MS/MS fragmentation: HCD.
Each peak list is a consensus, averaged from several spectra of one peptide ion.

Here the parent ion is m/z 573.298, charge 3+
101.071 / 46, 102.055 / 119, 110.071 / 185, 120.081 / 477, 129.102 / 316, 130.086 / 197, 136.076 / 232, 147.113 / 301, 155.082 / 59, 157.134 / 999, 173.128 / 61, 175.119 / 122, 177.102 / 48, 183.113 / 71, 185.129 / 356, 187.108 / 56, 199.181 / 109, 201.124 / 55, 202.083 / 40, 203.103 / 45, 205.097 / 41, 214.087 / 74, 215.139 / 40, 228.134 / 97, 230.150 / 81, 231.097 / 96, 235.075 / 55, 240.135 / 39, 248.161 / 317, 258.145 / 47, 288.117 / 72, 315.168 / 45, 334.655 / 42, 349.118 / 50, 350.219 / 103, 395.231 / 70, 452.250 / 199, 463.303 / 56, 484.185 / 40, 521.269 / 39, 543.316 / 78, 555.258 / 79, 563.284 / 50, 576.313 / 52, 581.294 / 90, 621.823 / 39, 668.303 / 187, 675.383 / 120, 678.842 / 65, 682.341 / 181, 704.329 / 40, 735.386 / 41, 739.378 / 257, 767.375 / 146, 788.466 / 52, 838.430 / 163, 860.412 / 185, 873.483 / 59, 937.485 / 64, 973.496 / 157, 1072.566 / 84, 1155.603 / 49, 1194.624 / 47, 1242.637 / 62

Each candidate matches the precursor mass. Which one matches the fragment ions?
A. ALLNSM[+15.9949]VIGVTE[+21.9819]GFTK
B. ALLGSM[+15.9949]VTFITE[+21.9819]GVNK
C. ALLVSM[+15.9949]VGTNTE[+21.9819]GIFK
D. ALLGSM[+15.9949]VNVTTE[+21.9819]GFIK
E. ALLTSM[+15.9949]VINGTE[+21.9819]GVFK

Choice A (ALLNSM[+15.9949]VIGVTE[+21.9819]GFTK). Compare the matched b and y ions: 9 for A, 4 for B, 3 for C, 4 for D and 3 for E.

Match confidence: very strong
Ions assigned: 147.113 = y1 +K, 248.161 = y2 +T, 395.231 = y3 +F, 452.250 = y4 +G, 704.329 = y6 +TE[+21.9819], 860.412 = y8 +GV, 973.496 = y9 +I, 1072.566 = y10 +V, 185.129 = b2 +AL, 129.102 = y1-H2O, 130.086 = y1-NH3, 230.150 = y2-H2O, 1155.603 = y11-CH4SO, 1242.637 = y12-CH4SO, 157.134 = a2, 173.128 = VT-CO internal, 177.102 = GF-CO internal, 183.113 = VT-H2O internal, 201.124 = VT internal, 202.083 = NS internal, 205.097 = GF internal, 228.134 = LN internal, 235.075 = SM[+15.9949] internal, 240.135 = GVT-H2O internal, 258.145 = GVT internal, 315.168 = LNS internal, 349.118 = NSM[+15.9949] internal, 120.081 = imm F